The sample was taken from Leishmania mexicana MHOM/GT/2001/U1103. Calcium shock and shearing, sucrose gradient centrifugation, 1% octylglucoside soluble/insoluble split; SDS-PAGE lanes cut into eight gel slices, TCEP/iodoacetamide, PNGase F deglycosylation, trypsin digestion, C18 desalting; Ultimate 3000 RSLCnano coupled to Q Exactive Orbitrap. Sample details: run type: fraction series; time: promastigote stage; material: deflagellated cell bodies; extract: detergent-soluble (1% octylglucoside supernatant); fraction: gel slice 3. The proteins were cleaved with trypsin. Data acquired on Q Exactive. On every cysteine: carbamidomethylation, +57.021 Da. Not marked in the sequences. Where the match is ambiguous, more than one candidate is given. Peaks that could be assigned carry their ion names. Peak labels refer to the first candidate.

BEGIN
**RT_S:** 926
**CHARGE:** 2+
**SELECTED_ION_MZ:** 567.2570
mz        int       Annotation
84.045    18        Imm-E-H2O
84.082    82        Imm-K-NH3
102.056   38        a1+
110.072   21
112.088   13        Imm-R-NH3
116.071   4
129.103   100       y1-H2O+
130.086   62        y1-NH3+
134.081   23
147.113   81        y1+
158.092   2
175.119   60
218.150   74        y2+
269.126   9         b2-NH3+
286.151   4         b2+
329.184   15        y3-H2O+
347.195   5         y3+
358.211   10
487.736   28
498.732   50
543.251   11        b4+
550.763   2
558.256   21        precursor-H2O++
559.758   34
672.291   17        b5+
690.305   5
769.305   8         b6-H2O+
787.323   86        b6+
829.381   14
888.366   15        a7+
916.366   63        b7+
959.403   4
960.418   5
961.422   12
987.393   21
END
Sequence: ERQEEDEAK
Confidence: 99%
Modifications: none; Elemental formula: C44H72N14O21; Mass error: -0.2 ppm; Cleavages seen: 6 of 8; Protein: 5'-3' exoribonuclease 2 (LMXM_06_0260, E9AKQ4); Residues: 240-248; Neutral mass: 1132.499 Da; Order taken from the database: E1-R2, Q3-E4